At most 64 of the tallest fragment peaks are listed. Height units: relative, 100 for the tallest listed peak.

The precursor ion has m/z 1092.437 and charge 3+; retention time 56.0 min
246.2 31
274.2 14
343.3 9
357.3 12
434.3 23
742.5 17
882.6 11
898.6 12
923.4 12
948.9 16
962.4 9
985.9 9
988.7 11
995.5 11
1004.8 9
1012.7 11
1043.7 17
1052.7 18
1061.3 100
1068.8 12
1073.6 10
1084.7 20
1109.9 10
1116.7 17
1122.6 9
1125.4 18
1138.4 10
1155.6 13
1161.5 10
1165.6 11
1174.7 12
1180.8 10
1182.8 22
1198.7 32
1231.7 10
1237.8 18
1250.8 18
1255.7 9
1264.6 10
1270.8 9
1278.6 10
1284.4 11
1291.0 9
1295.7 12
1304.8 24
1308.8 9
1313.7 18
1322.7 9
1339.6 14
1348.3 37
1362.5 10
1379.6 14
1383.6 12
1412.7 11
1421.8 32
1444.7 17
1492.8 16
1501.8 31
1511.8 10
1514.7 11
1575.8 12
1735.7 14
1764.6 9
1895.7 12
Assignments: 357.3 -> y3; 742.5 -> y6; 898.6 -> y7; 1084.7 -> y8; 1198.7 -> y9; 1313.7 -> y10; 1444.7 -> y11; 1575.8 -> y12; 1735.7 -> y13; 1895.7 -> y14; 1012.7 -> y15²⁺; 1061.3 -> y16²⁺; 1125.4 -> y17²⁺; 1182.8 -> y18²⁺; 1304.8 -> y20²⁺; 1348.3 -> y21²⁺; 1421.8 -> y22²⁺; 1501.8 -> y23²⁺; 274.2 -> b2; 434.3 -> b3; 1116.7 -> y17-H2O²⁺; 1412.7 -> y22-H2O²⁺; 1492.8 -> y23-H2O²⁺; 1138.4 -> b9-NH3; 1362.5 -> b11-H2O; 246.2 -> a2; 1295.7 -> y10-H2O or y20-H2O²⁺
Possible identities: {"C[Carbamidomethyl]LC[Carbamidomethyl]FSDENEPQC[Carbamidomethyl]C[Carbamidomethyl]MMDNWRPC[Carbamidomethyl]QPLK": 0.99}
Molecular formula: C133H203N39O44S7
Monoisotopic mass: 3274.2891 Da
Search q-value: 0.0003
Taxon: Pogona vitticeps
Neutral mass: 3274.289 Da

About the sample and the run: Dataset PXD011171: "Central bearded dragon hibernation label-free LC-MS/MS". Species of origin: Pogona vitticeps. The study profiles transcriptome and proteome changes across the hibernation season in a reptile, the central bearded dragon. Brain, heart and skeletal muscle were taken from three male animals per time point; proteomics compared late hibernation with 2 months post-arousal using label-free quantification. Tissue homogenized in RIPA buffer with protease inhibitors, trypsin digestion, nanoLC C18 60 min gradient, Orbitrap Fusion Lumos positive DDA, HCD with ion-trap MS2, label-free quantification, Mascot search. Protease: trypsin. Which instrument? Orbitrap Fusion Lumos. Fragment tolerance: 0.5 m/z.